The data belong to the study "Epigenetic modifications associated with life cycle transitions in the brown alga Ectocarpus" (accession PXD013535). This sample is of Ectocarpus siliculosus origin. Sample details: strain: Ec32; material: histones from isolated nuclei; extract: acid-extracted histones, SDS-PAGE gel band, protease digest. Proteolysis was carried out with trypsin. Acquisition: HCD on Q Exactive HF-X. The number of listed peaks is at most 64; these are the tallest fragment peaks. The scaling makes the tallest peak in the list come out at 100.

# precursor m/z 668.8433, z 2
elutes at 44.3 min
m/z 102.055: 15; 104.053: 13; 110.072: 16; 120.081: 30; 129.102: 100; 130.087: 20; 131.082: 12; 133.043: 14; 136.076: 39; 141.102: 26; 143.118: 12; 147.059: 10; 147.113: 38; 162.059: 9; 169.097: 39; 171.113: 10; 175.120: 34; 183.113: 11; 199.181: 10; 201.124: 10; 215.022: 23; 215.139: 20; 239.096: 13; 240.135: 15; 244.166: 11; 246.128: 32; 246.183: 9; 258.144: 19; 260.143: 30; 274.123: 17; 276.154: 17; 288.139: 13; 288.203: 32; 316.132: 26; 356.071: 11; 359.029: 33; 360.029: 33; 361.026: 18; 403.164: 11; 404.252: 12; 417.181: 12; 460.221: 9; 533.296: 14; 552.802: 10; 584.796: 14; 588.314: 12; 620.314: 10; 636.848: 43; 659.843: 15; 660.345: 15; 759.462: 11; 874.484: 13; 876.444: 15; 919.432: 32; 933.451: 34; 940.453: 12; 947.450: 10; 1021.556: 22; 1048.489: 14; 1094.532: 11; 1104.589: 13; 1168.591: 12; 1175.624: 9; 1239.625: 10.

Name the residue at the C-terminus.
Lysine, K.

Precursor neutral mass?
1335.672 Da; that is (m/z − 1.00728) times 2.

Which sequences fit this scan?
PAM(+15.99)FDLIEKEK - 99%

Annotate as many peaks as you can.
E immonium = 102.055 | M immonium = 104.053 | F immonium = 120.081 | y1-H2O = 129.102 | y1-NH3 = 130.087 | a2 = 141.102 | y1 = 147.113 | b2 = 169.097 | y2-H2O = 258.144 | y2 = 276.154 | a3 = 288.139 | b3 = 316.132 | y3 = 404.252 | y4 = 533.296 | y9-CH4SO^2+ = 552.802 | y9^2+ = 584.796 | y10-CH4SO^2+ = 588.314 | y10^2+ = 620.314 | parent-CH4SO^2+ = 636.848 | parent-H2O^2+ = 659.843 | parent-H2O^2+ 13C = 660.345 | y6 = 759.462 | y7 = 874.484 | b8 = 933.451 | y8 = 1021.556 | y9-CH4SO = 1104.589 | y9 = 1168.591 | y10-CH4SO = 1175.624 | y10 = 1239.625

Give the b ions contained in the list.
b2, b3 and b8.

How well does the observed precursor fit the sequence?
m/z calculated: 668.8445. Resulting error: -1.8 ppm.